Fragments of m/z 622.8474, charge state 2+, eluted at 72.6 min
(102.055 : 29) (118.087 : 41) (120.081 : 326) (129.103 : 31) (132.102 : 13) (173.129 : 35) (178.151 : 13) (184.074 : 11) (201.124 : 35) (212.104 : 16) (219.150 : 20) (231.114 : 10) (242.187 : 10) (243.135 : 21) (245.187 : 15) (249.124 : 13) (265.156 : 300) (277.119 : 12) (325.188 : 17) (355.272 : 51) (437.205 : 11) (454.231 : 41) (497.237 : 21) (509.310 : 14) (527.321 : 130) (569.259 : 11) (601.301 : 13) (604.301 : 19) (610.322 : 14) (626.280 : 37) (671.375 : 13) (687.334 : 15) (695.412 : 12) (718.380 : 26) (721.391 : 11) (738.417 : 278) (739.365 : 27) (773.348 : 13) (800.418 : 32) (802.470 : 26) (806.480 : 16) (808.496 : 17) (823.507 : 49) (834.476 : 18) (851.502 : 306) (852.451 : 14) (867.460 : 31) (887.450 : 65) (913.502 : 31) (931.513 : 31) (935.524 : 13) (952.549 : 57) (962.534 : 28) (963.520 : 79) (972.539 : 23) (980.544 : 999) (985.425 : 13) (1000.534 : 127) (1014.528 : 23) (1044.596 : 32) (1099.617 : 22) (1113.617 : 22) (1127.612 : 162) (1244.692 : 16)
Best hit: KLIGDPNLEFV
Confidence: very strong, 99%
PTMs: none
Elemental formula: C58H93N13O17
Calculated monoisotopic mass: 1243.6812 Da
Precursor mass error: -0.8 ppm
Matched intensity: 78%
Backbone bonds with an ion: 7 of 10
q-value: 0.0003
Precursor neutral mass: 1243.680 Da
Explained peaks: b9 (980.544); imm F (120.081); b8 (851.502); y2 (265.156); b7 (738.417); b10 (1127.612); b5 (527.321); b9-17 (963.520); a9 (952.549); b3 (355.272); a8 (823.507); y1 (118.087); int PNLE (454.231); imm E (102.055); b9-18 (962.534); y6 (718.380); a10 (1099.617); int LE (243.135); y5-17 (604.301); b8-17 (834.476); int PNL (325.188); p (1244.692); int PN (212.104); b5-18 (509.310); int PNLEF (601.301); int EF-28 (249.124); int EF (277.119); b7-17 (721.391); b2 (242.187)

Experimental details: The sample was obtained from Homo sapiens. Immunopeptidomics of HLA class I peptides from HCT116 colon cancer cells treated with the PRMT5 inhibitor T1-44 or DMSO vehicle. The aim is to find retained-intron-derived peptides presented on MHC class I after PRMT5 inhibition. Sample conditions: strain: HCT116; material: colon cancer cells. Digestion enzyme: none used. Instrument: Orbitrap Fusion Lumos.